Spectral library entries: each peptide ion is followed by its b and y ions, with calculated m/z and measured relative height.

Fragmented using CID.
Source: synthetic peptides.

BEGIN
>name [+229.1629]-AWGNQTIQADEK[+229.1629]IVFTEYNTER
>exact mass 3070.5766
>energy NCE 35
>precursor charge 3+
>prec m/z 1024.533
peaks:
301.207 | 4 = b1
487.287 | 12 = b2
519.252 | 4 = y4
530.241 | 4 = y8(2+)
544.308 | 8 = b3
636.317 | 6 = y10(2+)
658.351 | 12 = b4
682.315 | 20 = y5
786.410 | 25 = b5
811.358 | 12 = y6
814.946 | 31 = y11(2+)
879.467 | 100 = y12(2+)
887.457 | 24 = b6
900.986 | 31 = b12(2+)
912.406 | 18 = y7
936.981 | 25 = y13(2+)
957.528 | 51 = b13(2+)
972.499 | 27 = y14(2+)
1000.541 | 45 = b7
1007.062 | 25 = b14(2+)
1036.529 | 8 = y15(2+)
1059.474 | 25 = y8
1080.596 | 22 = b15(2+)
1093.071 | 8 = y16(2+)
1128.600 | 16 = b8
1131.120 | 2 = b16(2+)
1143.594 | 12 = y17(2+)
1158.543 | 22 = y9
1195.641 | 33 = b17(2+)
1199.637 | 14 = b9
1207.624 | 8 = y18(2+)
1264.645 | 8 = y19(2+)
1271.627 | 20 = y10
1277.173 | 12 = b18(2+)
1293.156 | 31 = y20(2+)
1314.664 | 51 = b10
1334.195 | 10 = b19(2+)
1384.718 | 6 = b20(2+)
1386.196 | 24 = y21(2+)
1443.707 | 8 = b11
1449.240 | 39 = b21(2+)
1628.885 | 6 = y11
1757.927 | 6 = y12
1800.964 | 4 = b12
1872.954 | 6 = y13
END

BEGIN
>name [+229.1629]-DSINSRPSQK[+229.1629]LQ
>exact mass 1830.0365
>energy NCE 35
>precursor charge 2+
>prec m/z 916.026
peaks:
345.197 | 8 = b1
432.229 | 1 = b2
545.313 | 2 = b3
586.851 | 1 = y8(2+)
607.820 | 1 = b9(2+)
617.418 | 2 = y3
643.873 | 1 = y9(2+)
659.356 | 3 = b4
700.415 | 2 = y10(2+)
743.931 | 100 = y11(2+)
745.477 | 5 = y4
746.388 | 1 = b5
786.449 | 17 = b10(2+)
832.509 | 2 = y5
842.991 | 37 = b11(2+)
929.562 | 11 = y6
1085.663 | 2 = y7
1086.574 | 2 = b8
1172.695 | 1 = y8
1214.633 | 1 = b9
1286.738 | 2 = y9
1486.854 | 5 = y11
END

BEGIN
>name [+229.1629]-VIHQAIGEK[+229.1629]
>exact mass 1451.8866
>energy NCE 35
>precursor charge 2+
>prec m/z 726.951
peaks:
329.239 | 59 = b1
373.734 | 3 = y5(2+)
376.276 | 45 = y1
442.323 | 64 = b2
474.795 | 2 = b7(2+)
505.318 | 13 = y2
506.293 | 6 = y7(2+)
539.316 | 2 = b8(2+)
562.340 | 95 = y3
579.382 | 54 = b3
675.424 | 43 = y4
707.440 | 46 = b4
746.461 | 76 = y5
778.477 | 39 = b5
874.520 | 60 = y6
891.561 | 46 = b6
948.583 | 11 = b7
1011.578 | 100 = y7
1077.625 | 28 = b8
1124.662 | 57 = y8
END

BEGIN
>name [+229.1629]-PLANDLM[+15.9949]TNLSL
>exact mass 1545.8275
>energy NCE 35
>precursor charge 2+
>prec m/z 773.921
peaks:
440.307 | 43 = b2
446.261 | 14 = y4
511.344 | 14 = b3
547.309 | 29 = y5
625.387 | 14 = b4
694.344 | 86 = y6
740.414 | 57 = b5
853.498 | 71 = b6
1000.534 | 100 = b7
1036.498 | 29 = y9
1101.581 | 43 = b8
1107.535 | 14 = y10
1215.624 | 43 = b9
END

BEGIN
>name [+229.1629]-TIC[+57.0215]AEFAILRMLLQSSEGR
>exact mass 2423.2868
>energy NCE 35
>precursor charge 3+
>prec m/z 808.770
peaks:
232.140 | 9 = y2
331.218 | 10 = b1
332.156 | 2 = y6(2+)
361.183 | 4 = y3
444.302 | 10 = b2
445.241 | 4 = y8(2+)
448.215 | 4 = y4
535.247 | 9 = y5
588.811 | 5 = y10(2+)
604.333 | 11 = b3
645.353 | 7 = y11(2+)
663.306 | 11 = y6
675.370 | 16 = b4
701.895 | 2 = y12(2+)
702.897 | 16 = b10(2+)
737.414 | 6 = y13(2+)
768.417 | 12 = b11(2+)
776.390 | 57 = y7
804.412 | 5 = b5
824.959 | 9 = b12(2+)
875.469 | 6 = y15(2+)
881.501 | 22 = b13(2+)
889.474 | 12 = y8
910.988 | 13 = y16(2+)
945.531 | 30 = b14(2+)
951.481 | 11 = b6
989.047 | 2 = b15(2+)
991.003 | 17 = y17(2+)
1020.514 | 21 = y9
1022.518 | 26 = b7
1032.563 | 15 = b16(2+)
1047.545 | 38 = y18(2+)
1097.084 | 73 = b17(2+)
1125.595 | 29 = b18(2+)
1135.602 | 100 = b8
1248.686 | 2 = b9
END

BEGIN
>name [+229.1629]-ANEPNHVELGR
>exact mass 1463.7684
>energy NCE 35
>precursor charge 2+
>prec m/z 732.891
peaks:
232.140 | 5 = y2
301.207 | 8 = b1
345.224 | 32 = y3
415.250 | 18 = b2
446.727 | 23 = b6(2+)
461.249 | 3 = y8(2+)
474.267 | 12 = y4
496.262 | 9 = b7(2+)
525.770 | 1 = y9(2+)
544.293 | 80 = b3
560.783 | 64 = b8(2+)
573.336 | 8 = y5
617.325 | 17 = b9(2+)
641.346 | 5 = b4
645.836 | 13 = b10(2+)
710.394 | 33 = y6
755.389 | 16 = b5
824.437 | 4 = y7
892.447 | 19 = b6
921.490 | 100 = y8
991.516 | 17 = b7
1050.533 | 11 = y9
1120.558 | 41 = b8
1164.576 | 25 = y10
1233.642 | 4 = b9
1290.664 | 22 = b10
END

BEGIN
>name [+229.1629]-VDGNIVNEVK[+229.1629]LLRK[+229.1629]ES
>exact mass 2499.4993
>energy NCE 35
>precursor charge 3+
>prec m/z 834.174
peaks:
329.239 | 6 = b1
444.266 | 28 = b2
487.813 | 3 = y6(2+)
501.287 | 3 = b3
592.350 | 8 = y3
615.330 | 11 = b4
666.442 | 3 = y7(2+)
715.977 | 24 = y8(2+)
728.414 | 15 = b5
748.451 | 5 = y4
763.951 | 13 = b10(2+)
780.498 | 11 = y9(2+)
820.493 | 8 = b11(2+)
837.519 | 2 = y10(2+)
861.536 | 4 = y5
877.035 | 5 = b12(2+)
887.054 | 13 = y11(2+)
941.525 | 7 = b7
943.596 | 6 = y12(2+)
955.085 | 9 = b13(2+)
974.620 | 3 = y6
1000.617 | 6 = y13(2+)
1029.128 | 100 = y14(2+)
1070.568 | 12 = b8
1086.641 | 41 = y15(2+)
1133.714 | 3 = b14(2+)
1169.636 | 3 = b9
1331.877 | 2 = y7
1430.946 | 2 = y8
1526.894 | 1 = b10
1674.031 | 1 = y10
END

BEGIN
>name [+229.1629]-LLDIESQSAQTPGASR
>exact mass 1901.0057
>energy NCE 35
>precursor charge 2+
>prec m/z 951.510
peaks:
343.254 | 17 = b1
390.210 | 1 = y4
456.338 | 14 = b2
487.262 | 26 = y5
571.365 | 100 = b3
588.310 | 10 = y6
684.449 | 17 = b4
716.369 | 7 = y7
787.406 | 11 = y8
813.492 | 36 = b5
874.438 | 19 = y9
900.524 | 10 = b6
1002.496 | 7 = y10
1028.583 | 12 = b7
1089.528 | 43 = y11
1115.615 | 9 = b8
1186.652 | 7 = b9
1218.571 | 28 = y12
1314.710 | 21 = b10
1331.655 | 72 = y13
1415.758 | 16 = b11
1446.682 | 21 = y14
1559.766 | 21 = y15
1569.832 | 1 = b13
1640.869 | 1 = b14
1727.901 | 4 = b15
END

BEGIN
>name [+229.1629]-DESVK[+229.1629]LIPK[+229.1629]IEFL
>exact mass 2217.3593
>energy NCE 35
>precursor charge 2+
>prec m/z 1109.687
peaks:
345.197 | 3 = b1
474.240 | 5 = b2
561.272 | 4 = b3
565.845 | 2 = b6(2+)
622.387 | 4 = b7(2+)
660.340 | 4 = b4
670.913 | 2 = b8(2+)
780.020 | 6 = y9(2+)
829.555 | 5 = y10(2+)
849.542 | 23 = b9(2+)
873.071 | 12 = y11(2+)
878.555 | 4 = y5
906.084 | 18 = b10(2+)
937.592 | 59 = y12(2+)
970.605 | 71 = b11(2+)
975.608 | 100 = y6
1017.598 | 26 = b5
1044.140 | 36 = b12(2+)
1088.692 | 15 = y7
END

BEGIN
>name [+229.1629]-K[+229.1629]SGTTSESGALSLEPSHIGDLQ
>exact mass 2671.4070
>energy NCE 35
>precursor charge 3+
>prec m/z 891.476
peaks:
294.218 | 2 = b1(2+)
416.768 | 4 = b4(2+)
510.808 | 2 = b6(2+)
545.293 | 6 = y5
575.329 | 13 = b7(2+)
587.428 | 9 = b1
598.301 | 4 = y11(2+)
618.845 | 6 = b8(2+)
647.356 | 23 = b9(2+)
654.843 | 6 = y12(2+)
674.460 | 6 = b2
682.352 | 17 = y6
682.875 | 68 = b10(2+)
690.362 | 4 = y13(2+)
718.873 | 4 = y14(2+)
731.482 | 2 = b3
739.417 | 74 = b11(2+)
762.389 | 19 = y15(2+)
769.384 | 15 = y7
782.933 | 47 = b12(2+)
826.910 | 11 = y16(2+)
832.529 | 9 = b4
839.475 | 30 = b13(2+)
866.437 | 60 = y8
870.426 | 32 = y17(2+)
903.996 | 100 = b14(2+)
933.577 | 6 = b5
952.522 | 4 = b15(2+)
995.479 | 19 = y9
996.039 | 13 = b16(2+)
1020.609 | 4 = b6
1064.568 | 19 = b17(2+)
1108.563 | 11 = y10
1121.110 | 4 = b18(2+)
1149.652 | 6 = b7
1195.595 | 19 = y11
1207.134 | 11 = b20(2+)
1236.684 | 4 = b8
1263.676 | 19 = b21(2+)
1293.705 | 2 = b9
1308.679 | 4 = y12
1364.742 | 2 = b10
1379.717 | 2 = y13
1436.738 | 4 = y14
1477.826 | 2 = b11
1523.770 | 4 = y15
END

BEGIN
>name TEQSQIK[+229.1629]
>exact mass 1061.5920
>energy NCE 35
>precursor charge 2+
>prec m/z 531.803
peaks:
231.098 | 5 = b2
359.156 | 10 = b3
376.276 | 100 = y1
416.758 | 43 = y5(2+)
446.188 | 9 = b4
481.279 | 4 = y6(2+)
489.360 | 64 = y2
574.247 | 29 = b5
617.418 | 13 = y3
687.331 | 44 = b6
704.450 | 26 = y4
832.509 | 8 = y5
END

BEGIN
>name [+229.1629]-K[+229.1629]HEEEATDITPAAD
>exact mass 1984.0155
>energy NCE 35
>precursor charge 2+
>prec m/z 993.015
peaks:
373.172 | 10 = y4
474.219 | 6 = y5
587.304 | 5 = y6
642.353 | 4 = b7(2+)
699.867 | 100 = b8(2+)
724.487 | 3 = b2
756.409 | 57 = b9(2+)
806.933 | 82 = b10(2+)
853.530 | 3 = b3
855.459 | 7 = b11(2+)
890.978 | 38 = b12(2+)
926.496 | 47 = b13(2+)
1111.615 | 6 = b5
1182.652 | 4 = b6
1283.700 | 3 = b7
1398.602 | 13 = y13
1511.811 | 12 = b9
1612.858 | 15 = b10
END